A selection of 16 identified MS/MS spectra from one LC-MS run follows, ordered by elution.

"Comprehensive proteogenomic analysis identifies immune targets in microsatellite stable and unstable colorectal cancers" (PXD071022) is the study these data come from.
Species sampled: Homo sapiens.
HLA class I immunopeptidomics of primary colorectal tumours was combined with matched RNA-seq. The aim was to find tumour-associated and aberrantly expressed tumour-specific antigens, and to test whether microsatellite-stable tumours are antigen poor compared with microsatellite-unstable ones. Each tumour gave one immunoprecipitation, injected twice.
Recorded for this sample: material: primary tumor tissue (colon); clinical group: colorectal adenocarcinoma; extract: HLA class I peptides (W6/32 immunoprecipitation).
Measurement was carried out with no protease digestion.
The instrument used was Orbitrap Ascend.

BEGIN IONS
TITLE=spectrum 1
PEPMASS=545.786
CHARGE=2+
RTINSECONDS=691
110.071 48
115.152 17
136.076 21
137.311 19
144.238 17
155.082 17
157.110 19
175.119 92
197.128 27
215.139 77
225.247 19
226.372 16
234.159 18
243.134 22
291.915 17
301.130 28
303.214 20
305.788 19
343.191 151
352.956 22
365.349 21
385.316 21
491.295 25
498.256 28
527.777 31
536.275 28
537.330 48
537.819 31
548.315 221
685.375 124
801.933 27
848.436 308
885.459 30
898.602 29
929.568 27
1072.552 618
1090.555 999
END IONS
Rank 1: EIYHGSTKR
Est. probability: 99%
Interpreted peaks: H immonium at 110.071 | Y immonium at 136.076 | y1-H2O at 157.110 | y1 at 175.119 | a2 at 215.139 | b2 at 243.134 | y2 at 303.214 | y6²⁺ at 343.191 | y4 at 491.295 | y5 at 548.315 | y6 at 685.375 | y7 at 848.436

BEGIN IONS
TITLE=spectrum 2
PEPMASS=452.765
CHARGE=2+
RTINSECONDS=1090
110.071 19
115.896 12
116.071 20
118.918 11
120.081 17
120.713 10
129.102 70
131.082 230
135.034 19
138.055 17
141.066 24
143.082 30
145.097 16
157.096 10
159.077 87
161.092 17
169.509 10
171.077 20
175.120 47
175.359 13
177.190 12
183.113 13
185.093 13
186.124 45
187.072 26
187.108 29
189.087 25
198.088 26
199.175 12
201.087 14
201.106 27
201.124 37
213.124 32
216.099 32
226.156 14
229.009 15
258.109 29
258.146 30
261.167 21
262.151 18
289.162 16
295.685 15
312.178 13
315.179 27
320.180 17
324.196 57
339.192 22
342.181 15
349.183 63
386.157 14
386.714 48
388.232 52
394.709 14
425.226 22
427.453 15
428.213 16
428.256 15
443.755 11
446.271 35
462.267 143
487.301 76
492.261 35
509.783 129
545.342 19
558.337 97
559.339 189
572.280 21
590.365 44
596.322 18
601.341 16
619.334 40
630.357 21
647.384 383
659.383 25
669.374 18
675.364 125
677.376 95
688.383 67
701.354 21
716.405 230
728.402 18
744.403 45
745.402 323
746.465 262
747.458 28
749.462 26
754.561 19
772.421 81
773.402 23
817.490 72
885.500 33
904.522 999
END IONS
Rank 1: SAVGKLSSR
Est. probability: 99%
Interpreted peaks: a2 at 131.082 | b2-H2O at 141.066 | b2 at 159.077 | y1 at 175.120 | b3 at 258.146 | y2 at 262.151 | y5²⁺ at 295.685 | y6²⁺ at 324.196 | y3 at 349.183 | precursor-H2O²⁺ at 443.755 | y4 at 462.267 | y5 at 590.365 | y6-NH3 at 630.357 | y6 at 647.384 | y8 at 817.490 | precursor at 904.522
Probable co-eluting peptide: SAGEAVVNR, 2+, precursor 451.74. Ions: b3 at 216.099 | y2 at 289.162 | y3 at 388.232 | y4 at 487.301 | y5 at 558.337 | y7 at 744.403

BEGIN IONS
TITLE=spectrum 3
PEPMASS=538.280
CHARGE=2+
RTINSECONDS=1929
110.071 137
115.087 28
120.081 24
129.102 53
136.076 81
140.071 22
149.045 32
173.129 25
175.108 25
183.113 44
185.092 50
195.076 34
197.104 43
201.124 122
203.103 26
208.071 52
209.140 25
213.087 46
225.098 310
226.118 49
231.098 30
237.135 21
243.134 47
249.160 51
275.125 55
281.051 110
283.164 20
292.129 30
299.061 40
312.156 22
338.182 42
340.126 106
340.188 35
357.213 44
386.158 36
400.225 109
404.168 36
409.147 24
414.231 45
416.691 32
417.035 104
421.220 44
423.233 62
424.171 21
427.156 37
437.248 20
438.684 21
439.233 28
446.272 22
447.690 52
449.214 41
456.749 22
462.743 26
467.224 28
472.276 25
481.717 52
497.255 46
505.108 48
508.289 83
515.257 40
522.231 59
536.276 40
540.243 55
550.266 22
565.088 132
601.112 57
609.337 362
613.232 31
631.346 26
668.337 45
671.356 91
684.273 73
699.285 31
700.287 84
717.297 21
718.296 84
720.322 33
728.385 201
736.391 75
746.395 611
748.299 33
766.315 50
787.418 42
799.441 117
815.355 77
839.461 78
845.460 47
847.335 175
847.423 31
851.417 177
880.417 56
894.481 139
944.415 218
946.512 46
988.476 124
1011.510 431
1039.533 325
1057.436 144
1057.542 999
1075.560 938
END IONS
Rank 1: ETVHTAVRY
Est. probability: 99%
Interpreted peaks: H immonium at 110.071 | Y immonium at 136.076 | a2 at 203.103 | b2-H2O at 213.087 | b2 at 231.098 | b3-H2O at 312.156 | y2 at 338.182 | y7-H2O²⁺ at 414.231 | y7²⁺ at 423.233 | y3 at 437.248 | b8-NH3²⁺ at 439.233 | b4-H2O at 449.214 | b4 at 467.224 | y4 at 508.289 | b5-H2O at 550.266 | y5 at 609.337 | y6-H2O at 728.385 | y6 at 746.395 | y7 at 845.460 | b8 at 894.481 | y8 at 946.512 | precursor at 1075.560

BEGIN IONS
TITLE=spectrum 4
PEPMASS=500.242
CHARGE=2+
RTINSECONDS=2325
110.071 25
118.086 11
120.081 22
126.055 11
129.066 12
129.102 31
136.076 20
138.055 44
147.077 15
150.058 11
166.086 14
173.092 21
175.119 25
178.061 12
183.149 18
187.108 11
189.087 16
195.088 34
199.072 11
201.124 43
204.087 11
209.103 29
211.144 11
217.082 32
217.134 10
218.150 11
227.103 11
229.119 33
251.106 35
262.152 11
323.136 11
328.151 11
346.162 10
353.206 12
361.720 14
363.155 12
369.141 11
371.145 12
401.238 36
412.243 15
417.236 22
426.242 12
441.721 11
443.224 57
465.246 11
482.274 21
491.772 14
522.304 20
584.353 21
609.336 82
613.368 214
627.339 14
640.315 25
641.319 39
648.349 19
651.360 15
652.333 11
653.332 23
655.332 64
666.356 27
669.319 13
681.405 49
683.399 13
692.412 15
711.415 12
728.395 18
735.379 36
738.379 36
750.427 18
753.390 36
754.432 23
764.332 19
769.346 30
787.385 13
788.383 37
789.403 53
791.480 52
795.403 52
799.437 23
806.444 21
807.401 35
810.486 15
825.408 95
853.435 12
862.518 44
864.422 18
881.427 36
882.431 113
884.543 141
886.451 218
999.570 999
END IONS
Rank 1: SSSESFISR
Est. probability: 90%
Interpreted peaks: F immonium at 120.081 | a2 at 147.077 | y1 at 175.119 | y2 at 262.152 | y4 at 522.304 | y5 at 609.336 | y6 at 738.379 | y7-H2O at 807.401 | y7 at 825.408
Probable co-eluting peptide: LPRDPSSEV, 2+, precursor 500.26. Ions: y1 at 118.086 | b2 at 211.144 | b4 at 482.274 | b6 at 666.356 | b7 at 753.390 | b8 at 882.431

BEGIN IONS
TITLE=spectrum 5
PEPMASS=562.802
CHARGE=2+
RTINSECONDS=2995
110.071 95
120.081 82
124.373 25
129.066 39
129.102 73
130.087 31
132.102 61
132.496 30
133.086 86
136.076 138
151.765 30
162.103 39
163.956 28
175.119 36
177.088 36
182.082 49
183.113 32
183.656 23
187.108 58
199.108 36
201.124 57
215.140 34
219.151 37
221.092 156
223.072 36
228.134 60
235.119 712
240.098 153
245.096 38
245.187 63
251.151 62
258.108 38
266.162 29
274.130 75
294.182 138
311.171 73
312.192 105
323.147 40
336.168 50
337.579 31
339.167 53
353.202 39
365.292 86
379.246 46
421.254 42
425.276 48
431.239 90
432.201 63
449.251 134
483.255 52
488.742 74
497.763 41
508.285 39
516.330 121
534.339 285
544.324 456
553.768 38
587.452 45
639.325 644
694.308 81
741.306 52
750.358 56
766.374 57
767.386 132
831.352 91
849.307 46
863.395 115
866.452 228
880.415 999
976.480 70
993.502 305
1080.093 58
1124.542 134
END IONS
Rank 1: KHIEEENLI
Est. probability: 99%
Interpreted peaks: H immonium at 110.071 | y1 at 132.102 | y2 at 245.187 | b2 at 266.162 | b3 at 379.246 | b7-NH3²⁺ at 432.201 | b8-NH3²⁺ at 488.742 | b4 at 508.285 | b6 at 766.374 | b7-NH3 at 863.395 | b7 at 880.415 | b8-NH3 at 976.480 | b8 at 993.502

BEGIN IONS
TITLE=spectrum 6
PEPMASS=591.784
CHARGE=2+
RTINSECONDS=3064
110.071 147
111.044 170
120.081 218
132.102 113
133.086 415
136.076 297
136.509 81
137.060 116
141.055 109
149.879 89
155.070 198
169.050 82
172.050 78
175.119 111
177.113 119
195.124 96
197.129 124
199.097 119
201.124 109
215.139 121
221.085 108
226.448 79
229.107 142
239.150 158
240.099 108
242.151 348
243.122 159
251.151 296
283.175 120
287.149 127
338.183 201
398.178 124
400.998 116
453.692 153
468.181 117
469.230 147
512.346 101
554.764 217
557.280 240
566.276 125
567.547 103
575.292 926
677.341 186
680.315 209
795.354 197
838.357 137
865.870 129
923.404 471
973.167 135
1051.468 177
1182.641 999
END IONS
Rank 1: IHSPMNDQQI
Est. probability: 99%
Interpreted peaks: H immonium at 110.071 | y1 at 132.102 | y2-H2O at 242.151 | b2 at 251.151 | b3 at 338.183 | b7²⁺ at 398.178 | b8-NH3²⁺ at 453.692 | b5 at 566.276 | b6 at 680.315 | b7 at 795.354 | b8 at 923.404 | b9 at 1051.468

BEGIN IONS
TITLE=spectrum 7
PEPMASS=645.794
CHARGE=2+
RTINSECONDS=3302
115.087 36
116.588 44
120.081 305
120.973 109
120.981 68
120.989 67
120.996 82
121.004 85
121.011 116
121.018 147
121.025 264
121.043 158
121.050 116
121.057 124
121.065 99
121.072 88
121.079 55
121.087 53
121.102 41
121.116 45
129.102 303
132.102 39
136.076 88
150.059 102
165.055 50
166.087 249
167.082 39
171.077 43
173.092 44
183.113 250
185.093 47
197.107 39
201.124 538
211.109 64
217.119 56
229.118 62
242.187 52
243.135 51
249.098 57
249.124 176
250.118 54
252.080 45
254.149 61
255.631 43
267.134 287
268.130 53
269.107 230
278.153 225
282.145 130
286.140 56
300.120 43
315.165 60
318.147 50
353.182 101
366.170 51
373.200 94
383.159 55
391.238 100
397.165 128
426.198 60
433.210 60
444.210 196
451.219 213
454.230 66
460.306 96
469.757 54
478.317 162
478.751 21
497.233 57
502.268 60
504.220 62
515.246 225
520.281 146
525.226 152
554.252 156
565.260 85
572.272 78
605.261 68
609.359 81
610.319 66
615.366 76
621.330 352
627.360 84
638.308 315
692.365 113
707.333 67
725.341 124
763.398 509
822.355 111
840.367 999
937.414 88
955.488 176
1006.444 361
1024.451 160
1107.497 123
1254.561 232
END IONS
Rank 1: MHQQLSDPSTF
Est. probability: 99%
Interpreted peaks: F immonium at 120.081 | y1 at 166.087 | y2-H2O at 249.124 | y2 at 267.134 | int(PST-H2O) at 268.130 | b2 at 269.107 | int(PST) at 286.140 | int(SDP) at 300.120 | b3 at 397.165 | y4-H2O at 433.210 | int(QLSD) at 444.210 | y4 at 451.219 | a4 at 497.233 | b9-NH3²⁺ at 504.220 | b4 at 525.226 | b10-H2O²⁺ at 554.252 | b5 at 638.308 | b6-H2O at 707.333 | b6 at 725.341 | b7-H2O at 822.355 | b7 at 840.367 | b8 at 937.414 | b9-H2O at 1006.444 | b9 at 1024.451 | b10-H2O at 1107.497

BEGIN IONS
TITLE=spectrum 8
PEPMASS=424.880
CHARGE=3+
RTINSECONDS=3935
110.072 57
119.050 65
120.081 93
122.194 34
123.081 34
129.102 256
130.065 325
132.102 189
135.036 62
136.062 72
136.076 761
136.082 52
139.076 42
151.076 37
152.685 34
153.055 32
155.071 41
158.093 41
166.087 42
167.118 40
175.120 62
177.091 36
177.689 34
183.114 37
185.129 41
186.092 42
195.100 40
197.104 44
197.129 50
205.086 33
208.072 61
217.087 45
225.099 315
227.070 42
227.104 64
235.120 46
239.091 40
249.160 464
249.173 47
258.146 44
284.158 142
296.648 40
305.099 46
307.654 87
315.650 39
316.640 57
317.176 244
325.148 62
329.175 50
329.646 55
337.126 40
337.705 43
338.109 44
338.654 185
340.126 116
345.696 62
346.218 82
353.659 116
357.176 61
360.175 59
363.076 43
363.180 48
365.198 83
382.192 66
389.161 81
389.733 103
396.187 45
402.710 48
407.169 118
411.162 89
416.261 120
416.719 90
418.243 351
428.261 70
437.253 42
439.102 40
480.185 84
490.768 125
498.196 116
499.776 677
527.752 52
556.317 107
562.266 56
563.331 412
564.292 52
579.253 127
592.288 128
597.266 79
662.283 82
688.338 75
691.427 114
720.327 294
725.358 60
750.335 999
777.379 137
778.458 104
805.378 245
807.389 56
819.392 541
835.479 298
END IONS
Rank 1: SHDASVKEWTI
Est. probability: 90%
Interpreted peaks: H immonium at 110.072 | y1 at 132.102 | a2 at 197.104 | b2 at 225.099 | b3 at 340.126 | b7²⁺ at 363.180 | b4 at 411.162 | b5-H2O at 480.185 | b5 at 498.196 | b10-H2O²⁺ at 562.266 | b6-H2O at 579.253 | b6 at 597.266 | b7 at 725.358
Probable co-eluting peptide: YIYGSKFQLR, 3+, precursor 425.57. Ions: y1 at 175.120 | y3 at 416.261 | y4 at 563.331 | y5 at 691.427 | y6 at 778.458 | y7 at 835.479

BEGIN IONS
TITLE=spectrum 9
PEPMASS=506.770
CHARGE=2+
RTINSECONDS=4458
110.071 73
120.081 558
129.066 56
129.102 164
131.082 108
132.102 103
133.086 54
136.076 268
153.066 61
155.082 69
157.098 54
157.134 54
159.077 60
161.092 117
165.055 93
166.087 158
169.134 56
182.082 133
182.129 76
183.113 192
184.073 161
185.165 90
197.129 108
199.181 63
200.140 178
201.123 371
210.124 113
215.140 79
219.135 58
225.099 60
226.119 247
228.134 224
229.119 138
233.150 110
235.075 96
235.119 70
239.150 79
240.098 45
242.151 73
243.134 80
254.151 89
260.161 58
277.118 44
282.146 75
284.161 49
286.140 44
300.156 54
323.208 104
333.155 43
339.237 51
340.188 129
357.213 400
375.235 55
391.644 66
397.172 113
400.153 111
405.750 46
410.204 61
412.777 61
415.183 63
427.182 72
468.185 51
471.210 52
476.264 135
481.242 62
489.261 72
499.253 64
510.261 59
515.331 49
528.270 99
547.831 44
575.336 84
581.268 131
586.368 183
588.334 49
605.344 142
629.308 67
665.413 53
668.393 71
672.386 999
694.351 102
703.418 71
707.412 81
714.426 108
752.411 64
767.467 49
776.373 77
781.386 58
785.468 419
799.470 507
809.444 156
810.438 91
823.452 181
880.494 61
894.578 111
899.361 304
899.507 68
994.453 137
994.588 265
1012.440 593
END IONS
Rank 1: EVADLQPQL
Est. probability: 90%
Interpreted peaks: y1 at 132.102 | a2 at 201.123 | b2 at 229.119 | y2-H2O at 242.151 | y2-NH3 at 243.134 | y2 at 260.161 | b3-H2O at 282.146 | b3 at 300.156 | y3-NH3 at 340.188 | y3 at 357.213 | b4-H2O at 397.172 | b4 at 415.183 | b5-H2O at 510.261 | b5 at 528.270
Probable co-eluting peptide: SHQDILSTI, 2+, precursor 507.27. Ions: b2 at 225.099 | y2 at 233.150 | b4 at 468.185 | b5 at 581.268 | b6 at 694.351 | b7 at 781.386

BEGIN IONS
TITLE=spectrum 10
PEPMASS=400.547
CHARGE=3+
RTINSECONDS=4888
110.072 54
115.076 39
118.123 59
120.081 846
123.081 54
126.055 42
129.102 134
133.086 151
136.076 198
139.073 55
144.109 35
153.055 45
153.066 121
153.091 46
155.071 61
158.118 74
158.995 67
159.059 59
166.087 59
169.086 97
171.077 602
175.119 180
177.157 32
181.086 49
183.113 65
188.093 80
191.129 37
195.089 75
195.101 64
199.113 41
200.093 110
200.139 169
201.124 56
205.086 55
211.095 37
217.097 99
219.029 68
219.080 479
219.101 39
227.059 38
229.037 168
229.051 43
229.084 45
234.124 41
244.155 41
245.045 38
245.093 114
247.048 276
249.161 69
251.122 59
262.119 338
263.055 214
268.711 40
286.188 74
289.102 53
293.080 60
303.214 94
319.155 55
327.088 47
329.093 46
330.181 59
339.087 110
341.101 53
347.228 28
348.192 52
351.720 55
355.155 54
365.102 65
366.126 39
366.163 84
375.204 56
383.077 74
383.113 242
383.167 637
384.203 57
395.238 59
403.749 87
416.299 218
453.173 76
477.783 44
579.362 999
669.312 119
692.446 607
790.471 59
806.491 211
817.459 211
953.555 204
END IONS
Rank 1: DMFNIYIKR
Est. probability: 99%
Interpreted peaks: F immonium at 120.081 | Y immonium at 136.076 | y1 at 175.119 | y3-NH3²⁺ at 200.139 | a2 at 219.080 | y2-NH3 at 286.188 | y2 at 303.214 | int(FNI) at 375.204 | y6-NH3²⁺ at 395.238 | y6²⁺ at 403.749 | y3 at 416.299 | y4 at 579.362 | y5 at 692.446 | y6 at 806.491 | y7 at 953.555

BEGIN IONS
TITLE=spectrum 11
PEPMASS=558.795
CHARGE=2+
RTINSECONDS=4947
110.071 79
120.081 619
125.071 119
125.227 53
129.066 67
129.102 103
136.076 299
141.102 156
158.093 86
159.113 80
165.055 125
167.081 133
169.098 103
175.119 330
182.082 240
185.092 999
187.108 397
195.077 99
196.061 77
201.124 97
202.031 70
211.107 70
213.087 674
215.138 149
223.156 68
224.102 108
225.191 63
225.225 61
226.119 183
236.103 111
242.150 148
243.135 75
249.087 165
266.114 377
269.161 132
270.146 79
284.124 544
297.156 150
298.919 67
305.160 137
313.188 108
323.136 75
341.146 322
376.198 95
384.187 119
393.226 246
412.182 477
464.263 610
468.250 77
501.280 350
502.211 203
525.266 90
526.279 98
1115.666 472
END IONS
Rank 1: DPAGALQAAFR
Est. probability: 99%
Interpreted peaks: F immonium at 120.081 | int(AG) at 129.066 | int(PA-CO) at 141.102 | y1-NH3 at 158.093 | int(PA) at 169.098 | y1 at 175.119 | a2 at 185.092 | b2-H2O at 195.077 | b2 at 213.087 | int(PAG) at 226.119 | int(LQ) at 242.150 | b3-H2O at 266.114 | b3 at 284.124 | int(PAGA) at 297.156 | y2-NH3 at 305.160 | int(ALQ) at 313.188 | b4-H2O at 323.136 | b4 at 341.146 | y3-NH3 at 376.198 | a5 at 384.187 | y3 at 393.226 | b5 at 412.182 | y4 at 464.263 | y10²⁺ at 501.280 | b6 at 525.266

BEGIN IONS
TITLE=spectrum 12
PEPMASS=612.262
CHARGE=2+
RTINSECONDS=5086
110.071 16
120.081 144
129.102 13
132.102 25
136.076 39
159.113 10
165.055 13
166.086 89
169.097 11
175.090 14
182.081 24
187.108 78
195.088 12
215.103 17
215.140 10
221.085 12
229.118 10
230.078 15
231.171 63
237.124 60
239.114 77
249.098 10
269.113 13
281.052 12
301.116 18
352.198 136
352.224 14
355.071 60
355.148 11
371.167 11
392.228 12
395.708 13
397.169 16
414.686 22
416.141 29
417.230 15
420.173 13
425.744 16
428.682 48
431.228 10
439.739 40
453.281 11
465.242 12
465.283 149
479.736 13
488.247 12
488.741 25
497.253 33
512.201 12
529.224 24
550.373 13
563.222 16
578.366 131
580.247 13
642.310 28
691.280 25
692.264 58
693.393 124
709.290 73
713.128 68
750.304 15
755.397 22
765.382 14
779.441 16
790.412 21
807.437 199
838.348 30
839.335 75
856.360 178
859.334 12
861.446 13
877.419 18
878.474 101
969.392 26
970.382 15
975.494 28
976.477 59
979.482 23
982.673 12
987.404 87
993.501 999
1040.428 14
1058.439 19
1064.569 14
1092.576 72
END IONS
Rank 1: QHDAQEFMAF
Est. probability: 99%
Interpreted peaks: H immonium at 110.071 | F immonium at 120.081 | y1 at 166.086 | y2 at 237.124 | b2-NH3 at 249.098 | b6²⁺ at 355.148 | b7-NH3²⁺ at 420.173 | b7²⁺ at 428.682 | b5-NH3 at 563.222 | b5 at 580.247 | b6-H2O at 691.280 | b6-NH3 at 692.264 | b6 at 709.290 | b7-H2O at 838.348 | b7-NH3 at 839.335 | b7 at 856.360 | b8-H2O at 969.392 | b8-NH3 at 970.382 | b8 at 987.404 | b9-H2O at 1040.428 | b9 at 1058.439
Probable co-eluting peptide: THIILDNADVL, 2+, precursor 612.34. Ions: y1 at 132.102 | y2 at 231.171 | b2 at 239.114 | b3 at 352.198 | b4 at 465.283 | b5 at 578.366 | b6 at 693.393 | b7 at 807.437 | b8 at 878.474 | b9 at 993.501 | b10 at 1092.576

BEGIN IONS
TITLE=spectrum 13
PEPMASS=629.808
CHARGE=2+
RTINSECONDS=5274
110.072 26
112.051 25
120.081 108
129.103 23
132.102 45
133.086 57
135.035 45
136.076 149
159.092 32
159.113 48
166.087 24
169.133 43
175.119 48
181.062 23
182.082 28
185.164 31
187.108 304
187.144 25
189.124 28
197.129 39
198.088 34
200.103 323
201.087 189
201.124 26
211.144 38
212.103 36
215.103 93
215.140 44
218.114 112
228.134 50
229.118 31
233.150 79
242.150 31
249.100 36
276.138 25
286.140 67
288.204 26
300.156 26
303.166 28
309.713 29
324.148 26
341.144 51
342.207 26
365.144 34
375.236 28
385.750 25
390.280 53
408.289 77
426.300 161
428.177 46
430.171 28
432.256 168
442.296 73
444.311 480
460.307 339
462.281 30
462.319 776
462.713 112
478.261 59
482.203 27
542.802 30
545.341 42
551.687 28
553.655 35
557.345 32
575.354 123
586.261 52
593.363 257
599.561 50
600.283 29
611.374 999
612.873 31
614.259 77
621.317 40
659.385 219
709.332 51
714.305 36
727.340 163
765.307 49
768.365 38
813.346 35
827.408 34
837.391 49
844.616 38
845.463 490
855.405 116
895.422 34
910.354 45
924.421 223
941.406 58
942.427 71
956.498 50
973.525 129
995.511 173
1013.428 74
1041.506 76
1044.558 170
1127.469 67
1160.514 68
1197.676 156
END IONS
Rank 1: SPNEWLQSVQA
Est. probability: 90%
Interpreted peaks: W immonium at 159.092 | y2-H2O at 200.103 | y2-NH3 at 201.087 | y2 at 218.114 | y3-NH3 at 300.156 | b4 at 428.177 | a5 at 586.261 | b5 at 614.259 | b6-H2O at 709.332 | b6 at 727.340 | a7 at 827.408 | b7-H2O at 837.391 | b7 at 855.405 | b8-H2O at 924.421 | b8 at 942.427 | b9 at 1041.506

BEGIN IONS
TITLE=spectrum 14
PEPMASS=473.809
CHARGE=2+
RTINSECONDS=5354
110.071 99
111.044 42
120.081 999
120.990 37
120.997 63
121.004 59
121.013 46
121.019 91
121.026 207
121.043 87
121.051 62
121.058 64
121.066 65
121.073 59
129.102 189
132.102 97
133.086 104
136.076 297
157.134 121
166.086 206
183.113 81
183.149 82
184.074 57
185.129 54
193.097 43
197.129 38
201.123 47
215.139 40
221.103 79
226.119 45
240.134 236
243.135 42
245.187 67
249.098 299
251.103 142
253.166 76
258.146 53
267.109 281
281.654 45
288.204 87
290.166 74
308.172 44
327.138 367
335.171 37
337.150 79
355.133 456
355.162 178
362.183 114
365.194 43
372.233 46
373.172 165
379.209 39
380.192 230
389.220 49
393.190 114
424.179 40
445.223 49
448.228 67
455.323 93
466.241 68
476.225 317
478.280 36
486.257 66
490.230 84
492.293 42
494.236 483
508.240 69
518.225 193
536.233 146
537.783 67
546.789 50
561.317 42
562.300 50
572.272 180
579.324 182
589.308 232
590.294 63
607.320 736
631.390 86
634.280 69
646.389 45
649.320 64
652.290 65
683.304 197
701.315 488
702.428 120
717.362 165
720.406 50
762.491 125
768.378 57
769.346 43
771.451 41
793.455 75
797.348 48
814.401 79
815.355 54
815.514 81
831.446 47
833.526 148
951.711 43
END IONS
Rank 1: LAVAHPLLL
Est. probability: 90%
Interpreted peaks: H immonium at 110.071 | y1 at 132.102 | a2 at 157.134 | b2 at 185.129 | y2 at 245.187 | y4 at 455.323 | b5 at 492.293 | b7 at 702.428 | y7 at 762.491 | b8 at 815.514 | y8 at 833.526
Probable co-eluting peptide: EHLNLLEKDYF, 3+, precursor 474.24. Ions: y1 at 166.086 | b2 at 267.109 | b3 at 380.192 | b4 at 494.236 | y4 at 572.272 | b5 at 607.320 | y5 at 701.315 | b6 at 720.406 | y6 at 814.401

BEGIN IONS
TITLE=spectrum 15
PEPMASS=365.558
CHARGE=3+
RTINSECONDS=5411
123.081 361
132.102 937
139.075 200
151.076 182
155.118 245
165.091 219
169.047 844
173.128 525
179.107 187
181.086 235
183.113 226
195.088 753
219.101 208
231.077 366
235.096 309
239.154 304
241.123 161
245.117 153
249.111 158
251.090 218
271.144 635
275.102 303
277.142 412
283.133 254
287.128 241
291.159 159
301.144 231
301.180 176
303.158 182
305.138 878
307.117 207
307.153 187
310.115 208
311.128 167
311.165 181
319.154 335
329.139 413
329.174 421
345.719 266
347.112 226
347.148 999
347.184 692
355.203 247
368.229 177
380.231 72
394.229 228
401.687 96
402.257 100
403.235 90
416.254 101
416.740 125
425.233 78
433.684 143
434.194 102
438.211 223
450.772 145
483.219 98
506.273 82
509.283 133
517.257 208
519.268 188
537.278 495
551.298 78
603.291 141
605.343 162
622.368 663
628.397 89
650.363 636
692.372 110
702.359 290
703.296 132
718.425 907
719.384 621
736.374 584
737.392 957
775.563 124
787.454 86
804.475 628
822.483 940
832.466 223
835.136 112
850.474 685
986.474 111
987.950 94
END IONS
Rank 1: GHDKVLSILL
Est. probability: 99%
Interpreted peaks: y1 at 132.102 | b2 at 195.088 | b3 at 310.115 | b8-H2O²⁺ at 416.740 | b4 at 438.211 | a5 at 509.283 | b5-H2O at 519.268 | b5 at 537.278 | a6 at 622.368 | b6 at 650.363 | b7-H2O at 719.384 | b7 at 737.392 | a8 at 822.483 | b8-H2O at 832.466 | b8 at 850.474

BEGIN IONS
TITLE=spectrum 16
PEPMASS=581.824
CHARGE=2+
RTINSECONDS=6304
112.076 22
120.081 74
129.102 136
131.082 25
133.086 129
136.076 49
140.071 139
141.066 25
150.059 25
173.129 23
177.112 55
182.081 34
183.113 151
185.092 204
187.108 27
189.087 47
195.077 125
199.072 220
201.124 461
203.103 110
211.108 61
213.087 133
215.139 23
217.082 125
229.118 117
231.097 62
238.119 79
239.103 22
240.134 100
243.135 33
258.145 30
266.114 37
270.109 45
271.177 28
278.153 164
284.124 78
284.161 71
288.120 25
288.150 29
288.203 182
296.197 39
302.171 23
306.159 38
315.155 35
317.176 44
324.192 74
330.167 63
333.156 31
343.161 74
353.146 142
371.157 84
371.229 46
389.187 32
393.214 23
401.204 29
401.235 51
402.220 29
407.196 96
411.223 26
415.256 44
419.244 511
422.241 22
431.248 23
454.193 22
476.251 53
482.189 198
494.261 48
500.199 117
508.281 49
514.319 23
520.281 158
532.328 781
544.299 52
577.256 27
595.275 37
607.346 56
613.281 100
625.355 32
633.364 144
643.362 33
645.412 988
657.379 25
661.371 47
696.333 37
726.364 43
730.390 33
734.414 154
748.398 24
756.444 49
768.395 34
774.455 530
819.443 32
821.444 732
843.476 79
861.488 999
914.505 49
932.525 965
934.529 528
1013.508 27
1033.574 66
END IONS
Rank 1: EVISTLLEKM
Est. probability: 99%
Interpreted peaks: y1 at 150.059 | a2 at 201.124 | b2-H2O at 211.108 | b2 at 229.118 | y2 at 278.153 | int(IST-H2O) at 284.161 | int(IST) at 302.171 | b3-H2O at 324.192 | int(LEK) at 371.229 | y3-H2O at 389.187 | y7-H2O²⁺ at 402.220 | y3 at 407.196 | y7²⁺ at 411.223 | int(ISTL) at 415.256 | y4 at 520.281 | b6-H2O at 625.355 | y5 at 633.364 | b6 at 643.362 | y6 at 734.414 | b7 at 756.444 | y7 at 821.444 | y8 at 934.529
Probable co-eluting peptide: ETASELLMRL, 2+, precursor 581.81. Ions: b2 at 231.097 | y2 at 288.203 | y3 at 419.244 | y4 at 532.328 | y5 at 645.412 | y6 at 774.455 | y7 at 861.488 | y8 at 932.525 | y9 at 1033.574